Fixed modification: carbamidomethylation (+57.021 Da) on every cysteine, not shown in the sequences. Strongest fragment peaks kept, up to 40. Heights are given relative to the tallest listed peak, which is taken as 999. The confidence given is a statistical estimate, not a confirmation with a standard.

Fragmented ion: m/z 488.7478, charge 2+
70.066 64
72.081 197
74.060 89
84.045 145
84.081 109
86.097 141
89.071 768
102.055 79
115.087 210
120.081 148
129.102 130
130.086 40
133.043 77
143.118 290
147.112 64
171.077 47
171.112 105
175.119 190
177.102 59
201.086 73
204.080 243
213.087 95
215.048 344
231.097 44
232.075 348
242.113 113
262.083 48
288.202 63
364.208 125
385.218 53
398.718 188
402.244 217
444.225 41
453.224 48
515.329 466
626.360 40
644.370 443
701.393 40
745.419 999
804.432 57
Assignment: ACTELNIR
Estimated confidence: firm, 99%
Monoisotopic mass: 975.4808 Da
Precursor error: +0.3 ppm
Share of listed intensity explained: 57%
Bond coverage: 7 of 7
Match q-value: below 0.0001
Protein: Pyruvate carboxylase (BATR1942_05205, A0ABM5LVT0)
Organism: Bacillus atrophaeus
Neutral mass: 975.481 Da
Order taken from the database: none
Fragment assignments:
| m/z | ion |
|---|---|
| 175.12 | y1 |
| 288.20 | y2 |
| 402.24 | y3 |
| 515.33 | y4 |
| 644.37 | y5 |
| 745.42 | y6 |
| 453.22 | y7^2+ |
| 232.08 | b2 |
| 385.22 | y3-NH3 |
| 626.36 | y5-H2O |
| 364.21 | y6-H2O^2+ |
| 444.23 | y7-H2O^2+ |
| 204.08 | a2 |
| 213.09 | int. TE-H2O |
| 231.10 | int. TE |
| 262.08 | int. CT |
| 74.06 | immonium T |
| 84.05 | immonium E-H2O |
| 86.10 | immonium L/I |
| 102.06 | immonium E |
| 133.04 | immonium C(cam) |

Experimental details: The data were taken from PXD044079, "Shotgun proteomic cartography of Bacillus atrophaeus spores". Sample: Bacillus atrophaeus ATCC 9372. The sample: strain: ATCC 9372; material: spores; extract: SDS-PAGE single band, trypsin digest. Digestion protease: trypsin. For these measurements the instrument was Q Exactive HF.